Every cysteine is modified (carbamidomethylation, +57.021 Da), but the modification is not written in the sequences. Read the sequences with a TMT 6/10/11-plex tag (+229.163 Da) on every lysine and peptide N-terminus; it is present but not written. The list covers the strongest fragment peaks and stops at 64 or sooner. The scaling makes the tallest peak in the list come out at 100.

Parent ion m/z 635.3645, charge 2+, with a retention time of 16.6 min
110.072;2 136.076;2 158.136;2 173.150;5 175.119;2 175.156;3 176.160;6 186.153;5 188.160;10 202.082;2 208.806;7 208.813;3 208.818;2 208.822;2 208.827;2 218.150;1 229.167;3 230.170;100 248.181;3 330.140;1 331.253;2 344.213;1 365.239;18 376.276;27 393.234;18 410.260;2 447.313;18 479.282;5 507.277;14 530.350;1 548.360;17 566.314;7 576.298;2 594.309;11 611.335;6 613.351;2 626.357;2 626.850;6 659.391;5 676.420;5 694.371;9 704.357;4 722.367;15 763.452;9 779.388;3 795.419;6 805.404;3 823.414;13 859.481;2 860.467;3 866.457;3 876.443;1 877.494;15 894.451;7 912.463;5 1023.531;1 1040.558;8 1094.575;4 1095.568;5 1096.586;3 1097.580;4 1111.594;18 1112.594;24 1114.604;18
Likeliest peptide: YNSQTAK - 0.99
Formula: C50[13C]8H94N12[15N]2O17
Monoisotopic mass: 1268.7130 Da
Precursor error: +1.1 ppm
Intensity explained: 69%
Cleavages seen: 6 of 6
Source protein: Double-stranded RNA-specific adenosine deaminase (ADAR, P55265)
Position in protein: 930-936
Organism: Homo sapiens
Order not shown by the fragments: none
Fragment annotation: 376.276 -> y1, 447.313 -> y2, 548.360 -> y3, 676.420 -> y4, 763.452 -> y5, 877.494 -> y6, 393.234 -> b1, 507.277 -> b2, 594.309 -> b3, 722.367 -> b4, 823.414 -> b5, 894.451 -> b6, 530.350 -> y3-H2O, 659.391 -> y4-NH3, 859.481 -> y6-H2O, 860.467 -> y6-NH3, 576.298 -> b3-H2O, 704.357 -> b4-H2O, 805.404 -> b5-H2O, 876.443 -> b6-H2O, 365.239 -> a1, 479.282 -> a2, 566.314 -> a3, 694.371 -> a4, 795.419 -> a5, 866.457 -> a6, 626.357 -> p-H2O²⁺, 626.850 -> p-NH3²⁺, 202.082 -> int(NS), 330.140 -> int(NSQ), 136.076 -> Imm-Y, 230.170 -> cleaved tag

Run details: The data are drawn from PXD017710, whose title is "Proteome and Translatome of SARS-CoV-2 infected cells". The biological material was derived from Homo sapiens. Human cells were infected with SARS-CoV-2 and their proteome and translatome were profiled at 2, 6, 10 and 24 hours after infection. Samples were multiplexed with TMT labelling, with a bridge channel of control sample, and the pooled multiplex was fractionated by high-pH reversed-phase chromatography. Experimental condition: run type: fraction series; material: cells; fraction: 4. The protease here was trypsin. Setup: Q Exactive HF, HCD.